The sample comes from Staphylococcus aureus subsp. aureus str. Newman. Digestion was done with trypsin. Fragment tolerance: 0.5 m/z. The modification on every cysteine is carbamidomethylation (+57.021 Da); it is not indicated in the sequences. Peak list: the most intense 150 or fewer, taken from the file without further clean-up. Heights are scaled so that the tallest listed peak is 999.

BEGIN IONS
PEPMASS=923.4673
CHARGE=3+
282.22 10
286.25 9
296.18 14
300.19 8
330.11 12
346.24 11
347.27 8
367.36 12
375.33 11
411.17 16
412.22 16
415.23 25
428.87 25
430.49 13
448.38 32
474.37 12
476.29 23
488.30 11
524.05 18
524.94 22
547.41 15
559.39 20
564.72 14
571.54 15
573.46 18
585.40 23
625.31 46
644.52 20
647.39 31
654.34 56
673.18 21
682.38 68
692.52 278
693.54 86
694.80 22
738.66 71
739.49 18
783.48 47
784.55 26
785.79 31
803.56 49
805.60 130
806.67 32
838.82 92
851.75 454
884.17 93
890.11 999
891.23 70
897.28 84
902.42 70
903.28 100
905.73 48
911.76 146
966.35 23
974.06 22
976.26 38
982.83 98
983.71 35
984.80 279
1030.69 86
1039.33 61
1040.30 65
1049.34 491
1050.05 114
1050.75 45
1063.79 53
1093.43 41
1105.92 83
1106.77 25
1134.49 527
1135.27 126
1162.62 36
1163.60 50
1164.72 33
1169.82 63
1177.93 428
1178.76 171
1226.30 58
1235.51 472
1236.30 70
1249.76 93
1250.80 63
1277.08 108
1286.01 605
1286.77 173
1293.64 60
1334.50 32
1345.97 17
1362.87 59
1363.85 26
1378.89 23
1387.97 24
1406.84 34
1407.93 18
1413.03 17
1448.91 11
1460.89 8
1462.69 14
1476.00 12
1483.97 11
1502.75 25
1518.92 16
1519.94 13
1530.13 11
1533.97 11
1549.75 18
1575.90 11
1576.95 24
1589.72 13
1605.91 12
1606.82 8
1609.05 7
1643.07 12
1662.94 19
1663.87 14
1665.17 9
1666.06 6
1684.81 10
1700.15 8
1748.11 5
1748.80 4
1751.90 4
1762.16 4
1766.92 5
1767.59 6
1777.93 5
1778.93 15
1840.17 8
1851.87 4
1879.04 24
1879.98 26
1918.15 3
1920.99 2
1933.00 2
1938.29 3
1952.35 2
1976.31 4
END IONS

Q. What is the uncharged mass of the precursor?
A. The expression (m/z − 1.00728) × 3 evaluates to 2767.380 Da.

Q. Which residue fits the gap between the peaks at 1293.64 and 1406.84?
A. It works out to 113.20, which fits leucine or isoleucine (L/I) (residue mass 113.08).

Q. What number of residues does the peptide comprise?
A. Number of residues: 25.

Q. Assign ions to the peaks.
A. 448.38 -> y(4), 692.52 -> y(6), 805.60 -> y(7), 524.94 -> y(9)^2, 1162.62 -> y(10), 1249.76 -> y(11), 1362.87 -> y(12), 738.66 -> y(13)^2, 838.82 -> y(15)^2, 984.80 -> y(17)^2, 1049.34 -> y(18)^2, 1105.92 -> y(19)^2, 1134.49 -> y(20)^2, 1177.93 -> y(21)^2, 1235.51 -> y(22)^2, 1286.01 -> y(23)^2, 1334.50 -> y(24)^2, 890.11 -> y(24)^3, 415.23 -> b(4), 1093.43 -> b(10), 1293.64 -> b(12), 647.39 -> b(12)^2, 1406.84 -> b(13), 982.83 -> b(18)^2, 1039.33 -> b(19)^2, 1040.30 -> y(18)-18^2, 1226.30 -> y(22)-18^2, 654.34 -> b(7)-18, 783.48 -> b(8)-18, 851.75 -> y(23)-18^3 or b(16)-18^2, 1030.69 -> y(9)-18 or b(19)-17^2, 1277.08 -> y(23)-18^2 or y(23)-17^2, 693.54 -> y(6) 13C, 784.55 -> b(8)-18 13C, 806.67 -> y(7) 13C, 1250.80 -> y(11) 13C, 1363.85 -> y(12) 13C, 1407.93 -> b(13) 13C

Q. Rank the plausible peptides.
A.
- TPTDSGLEEYAEILSNKDIPFTTVK	99%

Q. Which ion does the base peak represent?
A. That's y(24)^3 at m/z 890.11, in other words the last 24 residues (PTDSGLEEYAEILSNKDIPFTTVK), charge 3+.